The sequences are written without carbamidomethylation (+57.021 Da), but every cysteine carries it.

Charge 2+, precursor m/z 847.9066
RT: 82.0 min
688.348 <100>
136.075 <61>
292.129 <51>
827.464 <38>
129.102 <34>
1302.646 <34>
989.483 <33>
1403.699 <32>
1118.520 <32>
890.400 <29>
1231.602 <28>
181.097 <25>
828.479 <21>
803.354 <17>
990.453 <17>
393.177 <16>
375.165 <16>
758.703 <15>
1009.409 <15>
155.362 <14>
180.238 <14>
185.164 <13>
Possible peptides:
- YQTALEVSDPEDLSK: very strong, 99%
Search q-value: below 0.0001
Protein's organism: Bacillus atrophaeus
Annotated peaks: y1-18 (129.10) | immonium Y (136.08) | b2 (292.13) | b3-18 (375.17) | b3 (393.18) | y6 (688.35) | y8 (890.40) | y9 (989.48) | b9-17 (990.45) | y10 (1118.52) | y11 (1231.60) | y12 (1302.65) | y13 (1403.70)

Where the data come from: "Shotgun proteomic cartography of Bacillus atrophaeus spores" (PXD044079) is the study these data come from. Organism(s): Bacillus atrophaeus ATCC 9372. Conditions of this sample: strain: ATCC 9372; material: spores; extract: SDS-PAGE single band, trypsin digest. The proteins had been digested by trypsin. Instrument of acquisition: Q Exactive HF.